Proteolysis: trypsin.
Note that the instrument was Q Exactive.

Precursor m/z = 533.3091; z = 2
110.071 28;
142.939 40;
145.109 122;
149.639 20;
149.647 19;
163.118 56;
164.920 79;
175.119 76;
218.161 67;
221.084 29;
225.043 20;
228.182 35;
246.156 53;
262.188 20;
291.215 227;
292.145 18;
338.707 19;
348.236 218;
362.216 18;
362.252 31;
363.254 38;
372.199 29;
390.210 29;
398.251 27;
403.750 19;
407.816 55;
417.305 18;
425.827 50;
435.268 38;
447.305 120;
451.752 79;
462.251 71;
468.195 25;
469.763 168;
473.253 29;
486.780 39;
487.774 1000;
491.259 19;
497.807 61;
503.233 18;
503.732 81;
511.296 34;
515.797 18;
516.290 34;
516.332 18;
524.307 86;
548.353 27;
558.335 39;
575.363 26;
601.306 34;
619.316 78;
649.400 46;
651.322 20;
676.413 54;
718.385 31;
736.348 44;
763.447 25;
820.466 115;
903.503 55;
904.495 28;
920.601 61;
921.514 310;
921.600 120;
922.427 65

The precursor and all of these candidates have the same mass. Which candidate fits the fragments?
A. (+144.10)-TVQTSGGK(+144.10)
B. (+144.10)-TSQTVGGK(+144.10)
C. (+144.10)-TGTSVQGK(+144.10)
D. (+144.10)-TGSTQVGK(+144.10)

Best fit: D

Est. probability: 99%
Assigned peaks:
m/z 145.109: intact tag
m/z 218.161: a1
m/z 246.156: b1
m/z 291.215: y1
m/z 338.707: y5(2+)
m/z 348.236: y2
m/z 362.216: a3
m/z 372.199: b3-18
m/z 390.210: b3
m/z 447.305: y3
m/z 491.259: b4
m/z 524.307: precursor-18(2+)
m/z 558.335: y4-17
m/z 575.363: y4
m/z 601.306: b5-18
m/z 619.316: b5
m/z 676.413: y5
m/z 718.385: b6
m/z 763.447: y6
m/z 820.466: y7